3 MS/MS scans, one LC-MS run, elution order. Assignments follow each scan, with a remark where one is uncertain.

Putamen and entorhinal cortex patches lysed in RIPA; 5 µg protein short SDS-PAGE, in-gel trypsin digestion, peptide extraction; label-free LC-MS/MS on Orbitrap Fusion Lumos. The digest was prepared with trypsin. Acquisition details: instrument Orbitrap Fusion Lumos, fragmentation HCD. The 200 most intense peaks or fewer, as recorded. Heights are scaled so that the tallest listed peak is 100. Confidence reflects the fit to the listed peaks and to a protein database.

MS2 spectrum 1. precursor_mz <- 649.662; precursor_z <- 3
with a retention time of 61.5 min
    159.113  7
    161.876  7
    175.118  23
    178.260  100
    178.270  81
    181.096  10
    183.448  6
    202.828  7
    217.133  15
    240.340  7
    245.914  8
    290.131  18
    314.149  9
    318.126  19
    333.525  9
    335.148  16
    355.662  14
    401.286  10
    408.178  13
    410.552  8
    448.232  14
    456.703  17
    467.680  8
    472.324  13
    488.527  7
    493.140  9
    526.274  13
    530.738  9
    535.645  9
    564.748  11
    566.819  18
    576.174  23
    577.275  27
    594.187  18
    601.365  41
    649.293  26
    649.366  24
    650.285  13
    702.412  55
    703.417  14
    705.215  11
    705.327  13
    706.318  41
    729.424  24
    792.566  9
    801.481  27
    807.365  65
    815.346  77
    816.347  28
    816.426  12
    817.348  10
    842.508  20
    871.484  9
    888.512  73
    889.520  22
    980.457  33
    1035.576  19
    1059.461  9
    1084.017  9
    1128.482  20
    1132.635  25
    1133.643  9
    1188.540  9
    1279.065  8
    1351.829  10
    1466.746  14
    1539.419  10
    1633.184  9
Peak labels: -
Candidate: not identified
Neutral mass: 1945.964 Da

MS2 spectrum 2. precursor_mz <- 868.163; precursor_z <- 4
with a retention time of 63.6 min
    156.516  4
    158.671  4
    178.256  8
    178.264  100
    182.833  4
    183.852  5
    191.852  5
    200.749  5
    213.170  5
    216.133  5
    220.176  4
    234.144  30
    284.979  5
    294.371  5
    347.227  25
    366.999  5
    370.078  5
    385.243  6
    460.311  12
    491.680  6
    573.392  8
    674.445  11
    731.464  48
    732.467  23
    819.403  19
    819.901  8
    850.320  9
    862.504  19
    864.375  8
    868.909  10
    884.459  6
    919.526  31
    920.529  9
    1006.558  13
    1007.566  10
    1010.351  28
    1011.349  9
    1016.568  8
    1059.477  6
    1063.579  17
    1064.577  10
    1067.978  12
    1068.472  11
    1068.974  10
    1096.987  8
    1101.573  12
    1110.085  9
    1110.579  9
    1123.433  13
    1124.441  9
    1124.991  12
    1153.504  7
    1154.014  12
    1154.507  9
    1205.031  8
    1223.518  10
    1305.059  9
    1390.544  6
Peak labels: y2-H2O 216.133, y2 234.144, y3 347.227, internal GTLL 385.243, y4 460.311, y5 573.392, y6 674.445, y7 731.464, y7 13C 732.467, b7 850.320, y8 862.504, y9 919.526, y9 13C 920.529, y10 1006.558, y10 13C 1007.566, b8 1010.351, b8 13C 1011.349, y11 1063.579, y11 13C 1064.577, b18 2+ 1067.978, b18 2+ 13C 1068.472, b18 2+ 13C2 1068.974, b9 1123.433, b9 13C 1124.441, b20 2+ 1124.991, b21 2+ 1153.504, b21 2+ 13C 1154.014, b21 2+ 13C2 1154.507
Candidate: KESE[Methyl]SC[Carbamidomethyl]DC[Carbamidomethyl]LQGFQLTHSLGGGTGSGMGTLLISK [25%]; KE[Methyl]SESC[Carbamidomethyl]DC[Carbamidomethyl]LQGFQLTHSLGGGTGSGMGTLLISK [25%]; KESESC[Carbamidomethyl]D[Methyl]C[Carbamidomethyl]LQGFQLTHSLGGGTGSGMGTLLISK [20%]; K[Methyl]ESESC[Carbamidomethyl]DC[Carbamidomethyl]LQGFQLTHSLGGGTGSGMGTLLISK [15%]
Localization is not certain.
Neutral mass: 3468.623 Da

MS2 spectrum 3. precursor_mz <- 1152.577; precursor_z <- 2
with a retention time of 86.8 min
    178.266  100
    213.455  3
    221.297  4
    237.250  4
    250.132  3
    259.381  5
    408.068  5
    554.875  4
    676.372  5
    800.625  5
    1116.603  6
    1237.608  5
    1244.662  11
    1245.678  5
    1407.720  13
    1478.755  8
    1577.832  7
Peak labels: -
Candidate: unidentified
Neutral mass: 2303.139 Da